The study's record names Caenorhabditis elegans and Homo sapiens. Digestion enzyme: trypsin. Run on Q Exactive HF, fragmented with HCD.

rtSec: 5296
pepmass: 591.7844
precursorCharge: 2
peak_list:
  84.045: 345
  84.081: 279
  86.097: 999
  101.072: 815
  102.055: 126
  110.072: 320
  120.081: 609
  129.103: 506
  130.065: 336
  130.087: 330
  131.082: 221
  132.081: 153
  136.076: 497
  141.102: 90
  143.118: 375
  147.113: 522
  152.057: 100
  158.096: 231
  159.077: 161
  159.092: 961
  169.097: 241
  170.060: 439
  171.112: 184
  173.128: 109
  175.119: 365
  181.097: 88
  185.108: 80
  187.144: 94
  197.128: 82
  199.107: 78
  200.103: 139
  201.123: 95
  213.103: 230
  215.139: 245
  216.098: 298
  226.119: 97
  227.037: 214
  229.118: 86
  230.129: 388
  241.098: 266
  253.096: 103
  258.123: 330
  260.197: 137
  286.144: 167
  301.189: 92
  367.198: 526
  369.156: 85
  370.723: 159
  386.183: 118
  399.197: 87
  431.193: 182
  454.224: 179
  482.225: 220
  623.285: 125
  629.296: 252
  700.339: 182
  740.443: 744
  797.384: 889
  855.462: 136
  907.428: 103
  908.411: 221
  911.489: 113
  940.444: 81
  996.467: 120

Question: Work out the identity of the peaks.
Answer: 84.045 = immonium Q-NH3, 84.081 = immonium K-NH3, 101.072 = immonium Q, 120.081 = immonium F, 129.103 = y1-H2O, 130.087 = y1-NH3, 136.076 = immonium Y, 147.113 = y1, 159.092 = immonium W, 230.129 = a2, 258.123 = b2, 367.198 = y3, 369.156 = b3-NH3, 386.183 = b3, 399.197 = y7++, 431.193 = internal PAFD, 454.224 = y8-H2O++, 482.225 = y4, 629.296 = y5, 797.384 = y7, 907.428 = y8-H2O, 908.411 = y8-NH3

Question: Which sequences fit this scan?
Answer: WAQPAFDGYK, probability 0.99

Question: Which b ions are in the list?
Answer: b2 and b3.

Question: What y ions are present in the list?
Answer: y1, y3, y4, y5 and y7.

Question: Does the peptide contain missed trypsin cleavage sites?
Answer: No.

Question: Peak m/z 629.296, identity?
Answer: The ion at m/z 629.296 is y5, corresponding to the last 5 residues (FDGYK), charge 1+.